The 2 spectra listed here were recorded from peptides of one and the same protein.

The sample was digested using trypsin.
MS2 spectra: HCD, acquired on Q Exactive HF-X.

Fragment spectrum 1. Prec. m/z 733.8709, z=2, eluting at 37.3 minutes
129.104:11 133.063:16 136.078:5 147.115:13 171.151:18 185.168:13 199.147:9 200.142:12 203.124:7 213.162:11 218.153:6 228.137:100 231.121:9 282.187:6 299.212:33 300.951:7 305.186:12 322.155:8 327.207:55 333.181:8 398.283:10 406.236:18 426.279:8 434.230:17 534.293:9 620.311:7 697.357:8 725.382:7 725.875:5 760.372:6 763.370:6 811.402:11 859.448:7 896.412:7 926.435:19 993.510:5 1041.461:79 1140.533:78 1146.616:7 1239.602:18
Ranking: {"GGIVVDDNYQTSAK": "99%"}
Peak identities:
129.104 11 y1-H2O
133.063 16 ?
136.078 5 imm(Y)
147.115 13 y1
171.151 18 int. VV-CO
185.168 13 int. IV-CO
199.147 9 int. VV
200.142 12 a3
203.124 7 ?
213.162 11 int. IV
218.153 6 y2
228.137 100 b3
231.121 9 ?
282.187 6 ?
299.212 33 a4
300.951 7 ?
305.186 12 y3
322.155 8 ?
327.207 55 b4
333.181 8 ?
398.283 10 a5
406.236 18 y4
426.279 8 b5
434.230 17 ?
534.293 9 y5
620.311 7 y11(2+)
697.357 8 y6
725.382 7 ?
725.875 5 ?
760.372 6 ?
763.370 6 ?
811.402 11 y7
859.448 7 ?
896.412 7 ?
926.435 19 y8
993.510 5 ?
1041.461 79 y9
1140.533 78 y10
1146.616 7 ?
1239.602 18 y11

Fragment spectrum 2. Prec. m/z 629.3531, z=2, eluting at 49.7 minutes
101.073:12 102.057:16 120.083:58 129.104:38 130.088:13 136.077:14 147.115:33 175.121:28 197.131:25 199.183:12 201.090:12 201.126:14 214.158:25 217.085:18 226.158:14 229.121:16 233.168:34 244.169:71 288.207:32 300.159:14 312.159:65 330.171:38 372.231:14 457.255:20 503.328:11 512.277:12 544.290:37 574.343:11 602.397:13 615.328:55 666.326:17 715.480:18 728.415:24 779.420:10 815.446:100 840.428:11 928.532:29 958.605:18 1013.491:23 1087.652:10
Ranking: {"DTLISLASPANR": "99%"}
Peak identities:
101.073 12 ?
102.057 16 ?
120.083 58 ?
129.104 38 ?
130.088 13 ?
136.077 14 ?
147.115 33 ?
175.121 28 y1
197.131 25 ?
199.183 12 ?
201.090 12 ?
201.126 14 int. IS
214.158 25 ?
217.085 18 b2
226.158 14 ?
229.121 16 ?
233.168 34 ?
244.169 71 ?
288.207 32 ?
300.159 14 ?
312.159 65 b3-H2O
330.171 38 b3
372.231 14 ?
457.255 20 y4
503.328 11 ?
512.277 12 b5-H2O
544.290 37 y5
574.343 11 ?
602.397 13 ?
615.328 55 y6
666.326 17 ?
715.480 18 ?
728.415 24 y7
779.420 10 ?
815.446 100 y8
840.428 11 ?
928.532 29 y9
958.605 18 ?
1013.491 23 ?
1087.652 10 ?
Likely co-fragmented peptide: QIAENAGLEGSVIVDKLK (3+, m/z 628.70): y1 147.115, y4 503.328, y5 602.397, y6 715.480, y9 958.605, y10 1087.652

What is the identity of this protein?
FAD-dependent oxidoreductase (RAK27_05870, A0AAW9JRE2, Carnobacterium maltaromaticum).

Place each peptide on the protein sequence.
GGIVVDDNYQTSAK (260-273), DTLISLASPANR (292-303).

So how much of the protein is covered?
A total of 26 of 549 residues (5%).